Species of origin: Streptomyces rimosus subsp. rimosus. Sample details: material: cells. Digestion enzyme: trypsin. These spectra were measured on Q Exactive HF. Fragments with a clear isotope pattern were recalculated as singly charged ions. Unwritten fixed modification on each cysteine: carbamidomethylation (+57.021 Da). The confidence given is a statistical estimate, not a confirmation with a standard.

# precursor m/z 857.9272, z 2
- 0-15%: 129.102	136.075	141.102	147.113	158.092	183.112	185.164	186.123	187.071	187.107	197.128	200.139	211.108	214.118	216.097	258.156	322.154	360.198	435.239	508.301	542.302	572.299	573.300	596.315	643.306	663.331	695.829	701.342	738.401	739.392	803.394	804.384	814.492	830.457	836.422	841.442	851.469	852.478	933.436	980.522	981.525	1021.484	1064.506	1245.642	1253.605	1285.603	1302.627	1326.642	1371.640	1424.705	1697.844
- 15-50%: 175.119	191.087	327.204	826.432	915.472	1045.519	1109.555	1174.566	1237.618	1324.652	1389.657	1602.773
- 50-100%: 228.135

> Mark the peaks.
175.119 = y1 +R, 322.154 = y2 +M[Oxidation], 435.239 = y3 +L, 572.299 = y4 +H, 701.342 = y5 +E, 915.472 = y7 +LT, 228.135 = b2 +LN, 327.204 = b3 +V, 158.092 = y1-17, 258.156 = y2-64, 508.301 = y4-64, 980.522 = y8-64, 1109.555 = y9-64, 1237.618 = y10-64, 1324.652 = y11-64, 211.108 = b2-17, 200.139 = a2

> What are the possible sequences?
1. LNVSQEELTEHLM[Oxidation]R - very strong, 99%

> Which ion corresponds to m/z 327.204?
At m/z 327.204: b3, corresponding to the first 3 residues (LNV), charge 1+.

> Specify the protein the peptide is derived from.
Trigger factor (tig, A0ABY3ZBJ6), residues 367 to 380.